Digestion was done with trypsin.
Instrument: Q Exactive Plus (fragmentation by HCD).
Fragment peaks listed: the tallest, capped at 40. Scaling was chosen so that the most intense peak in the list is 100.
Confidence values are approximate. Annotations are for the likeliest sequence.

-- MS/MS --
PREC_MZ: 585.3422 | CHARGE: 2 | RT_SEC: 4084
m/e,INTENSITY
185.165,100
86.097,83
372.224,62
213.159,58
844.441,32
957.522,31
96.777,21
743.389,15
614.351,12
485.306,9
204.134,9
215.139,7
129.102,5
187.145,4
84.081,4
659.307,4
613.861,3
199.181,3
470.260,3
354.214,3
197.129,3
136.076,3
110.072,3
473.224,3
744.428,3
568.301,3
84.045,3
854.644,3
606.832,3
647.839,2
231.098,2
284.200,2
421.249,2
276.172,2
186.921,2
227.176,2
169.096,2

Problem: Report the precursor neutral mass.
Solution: 1168.670 Da, the result of (m/z minus 1.00728) times 2.

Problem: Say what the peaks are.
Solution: y2 +GK at 204.134, y4 +PA at 372.224, y5 +L at 485.306, y6 +E at 614.351, y7 +E at 743.389, y8 +T at 844.441, y9 +L at 957.522, b2 +VI at 213.159, y1-H2O at 129.102, y4-H2O at 354.214, y9-H2O²⁺ at 470.260, a2 at 185.165, internal-PA at 169.096, internal-LT-CO at 187.145, internal-LT-H2O at 197.129, internal-IL-CO at 199.181, internal-LT at 215.139, internal-IL at 227.176, internal-TE at 231.098, internal-LTEE at 473.224, imm. E-H2O at 84.045, imm. K-NH3 at 84.081, imm. L/I at 86.097

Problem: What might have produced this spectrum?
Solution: {"VILTEELPAGK": "very high"}

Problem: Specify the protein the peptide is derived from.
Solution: Uncharacterized protein YpgR (ypgR, P54169, Bacillus subtilis), residues 17 to 27.

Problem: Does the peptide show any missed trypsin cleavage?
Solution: Missed cleavages: none.

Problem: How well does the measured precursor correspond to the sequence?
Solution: That is an error of -0.4 ppm, since the calculated m/z is 585.3424.